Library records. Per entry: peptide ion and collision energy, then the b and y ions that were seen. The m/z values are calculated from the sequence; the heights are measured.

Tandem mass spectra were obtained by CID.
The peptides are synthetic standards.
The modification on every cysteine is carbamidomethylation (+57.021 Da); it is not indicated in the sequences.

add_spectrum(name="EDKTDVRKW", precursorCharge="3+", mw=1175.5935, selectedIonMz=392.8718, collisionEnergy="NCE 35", mz=np.array([295.127,402.722,486.759,589.246]), abundance=np.array([1000,10,30,100]), label=["b5++","y6++","b8++","b5+"])

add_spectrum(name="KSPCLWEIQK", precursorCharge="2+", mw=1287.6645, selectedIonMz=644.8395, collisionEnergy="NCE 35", mz=np.array([216.134,275.171,388.255,488.750,517.298,537.276,571.787,580.792,586.302,703.377,772.381,816.461,901.424,976.492,1014.508,1073.545,1142.566,1160.577]), abundance=np.array([40,30,90,50,100,1000,60,340,40,180,50,120,120,60,130,660,150,350]), label=["b2+","y2+","y3+","y7++","y4+","y8++","b9++","y9++","b5+","y5+","b6+","y6+","b7+","y7+","b8+","y8+","b9+","y9+"])

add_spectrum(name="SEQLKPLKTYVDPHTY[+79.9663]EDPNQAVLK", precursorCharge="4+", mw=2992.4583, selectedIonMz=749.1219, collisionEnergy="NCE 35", mz=np.array([260.197,345.140,385.232,430.302,458.225,513.303,569.586,579.977,586.320,594.835,644.369,660.987,672.404,679.305,683.372,690.645,701.882,733.344,769.457,771.038,774.695,796.456,803.389,818.938,846.088,853.875,855.395,879.074,883.782,884.484,903.409,912.097,924.551,926.469,984.941,1013.526,1035.464,1113.012,1256.556,1357.604]), abundance=np.array([10,50,20,20,70,20,10,20,30,30,20,10,10,50,10,40,890,10,180,30,10,1000,20,40,20,20,20,50,10,30,40,10,40,40,40,20,50,20,10,20]), label=["y2+","b3+","y7++","y4+","b4+","b9++","y14+++","b15+++","b5+","b10++","b11++","b16+++","y6+","y11++","b6+","y17+++","b12++","y18+++","y7+","y19+++","b19+++","b7+","y20+++","b14++","y21+++","y14++","b21+++","b22+++","y22+++","y8+","y15++","b23+++","b8+","y23+++","y16++","y9+","y17++","b18++","y10+","y11+"])

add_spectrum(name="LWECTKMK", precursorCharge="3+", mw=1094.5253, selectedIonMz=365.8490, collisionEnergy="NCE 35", mz=np.array([147.113,278.153,300.171,334.167,398.688,406.248,409.697,429.213,475.217,491.728,507.296,667.327]), abundance=np.array([36,24,262,60,726,12,12,12,24,1000,24,36]), label=["y1+","y2+","b2+","y5++","y6++","y3+","b6++","b3+","b7++","y7++","y4+","y5+"])

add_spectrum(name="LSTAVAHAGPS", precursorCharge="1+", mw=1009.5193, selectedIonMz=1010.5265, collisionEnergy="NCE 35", mz=np.array([331.161,468.220,472.277,539.257,543.314,638.326,680.373,709.363,751.410,808.431,810.410,897.442,905.484]), abundance=np.array([10,160,60,150,70,110,350,50,940,730,40,20,1000]), label=["y4+","y5+","b5+","y6+","b6+","y7+","b7+","y8+","b8+","b9+","y9+","y10+","b10+"])

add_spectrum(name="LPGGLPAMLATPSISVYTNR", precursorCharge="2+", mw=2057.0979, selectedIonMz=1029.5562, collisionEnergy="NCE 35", mz=np.array([325.187,390.210,438.271,535.324,553.273,569.299,604.817,606.361,652.341,661.359,726.879,737.401,739.373,762.398,810.924,850.486,852.457,867.466,921.523,924.488,939.489,973.014,1036.542,1119.623,1137.590,1206.655,1208.627,1319.739,1321.711,1406.771,1452.752,1505.840,1523.789,1620.841,1668.903,1733.925,1847.968]), abundance=np.array([100,50,170,30,140,40,10,80,50,40,20,230,280,30,350,230,60,50,270,110,50,140,860,30,730,20,630,60,430,20,210,50,80,1000,10,10,40]), label=["b4+","y3+","b5+","b6+","y4+","y10++","y11++","b7+","y5+","y12++","y13++","b8+","y6+","y14++","y15++","b9+","y7+","y16++","b10+","y18++","y8+","y19++","y9+","b12+","y10+","b13+","y11+","b14+","y12+","b15+","y13+","b16+","y14+","y15+","b17+","y16+","y18+"])